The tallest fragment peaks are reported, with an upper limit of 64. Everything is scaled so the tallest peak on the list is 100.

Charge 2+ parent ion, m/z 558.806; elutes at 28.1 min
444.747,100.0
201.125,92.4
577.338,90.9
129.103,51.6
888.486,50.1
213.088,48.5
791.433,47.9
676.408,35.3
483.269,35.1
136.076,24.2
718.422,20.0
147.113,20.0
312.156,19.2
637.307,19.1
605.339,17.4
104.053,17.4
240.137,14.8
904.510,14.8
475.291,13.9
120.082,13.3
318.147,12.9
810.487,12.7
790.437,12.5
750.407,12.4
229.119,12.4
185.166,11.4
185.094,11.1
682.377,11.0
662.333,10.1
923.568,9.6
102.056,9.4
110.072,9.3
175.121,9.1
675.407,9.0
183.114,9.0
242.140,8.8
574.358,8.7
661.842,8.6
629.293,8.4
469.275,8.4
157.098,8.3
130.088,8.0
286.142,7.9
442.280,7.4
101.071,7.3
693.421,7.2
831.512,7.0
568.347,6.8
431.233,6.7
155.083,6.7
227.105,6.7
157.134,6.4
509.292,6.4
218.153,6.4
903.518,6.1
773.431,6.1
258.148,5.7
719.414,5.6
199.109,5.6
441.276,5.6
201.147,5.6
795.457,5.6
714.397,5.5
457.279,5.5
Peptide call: DLPDVPGYLK
Match confidence: 99%
Not ruled out: none in contention
Modifications: none
Theoretical neutral mass: 1115.5863 Da
Cleavages seen: 5 of 9
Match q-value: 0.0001
Assignments: 129.103 = y1-H2O | 130.088 = y1-NH3 | 136.076 = imm Y | 147.113 = y1 | 155.083 = int. PG | 185.094 = int. PD-CO | 201.125 = a2 | 213.088 = int. PD | 229.119 = b2 | 312.156 = int. PDV | 318.147 = int. PGY | 431.233 = int. PGYL | 444.747 = y8^2+ | 577.338 = y5 | 629.293 = int. PDVPGY | 676.408 = y6 | 791.433 = y7 | 888.486 = y8

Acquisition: Organism(s): Acididesulfobacillus acetoxydans. Recorded for this sample: strain: DSM 29876; material: cells; medium: anoxic basal medium with glycerol and yeast extract; time: mid-exponential phase; treatment: nitrate as electron acceptor (20 mM nitrate). The protease here was trypsin. Fragmentation by HCD; spectra measured on Orbitrap Exploris 480.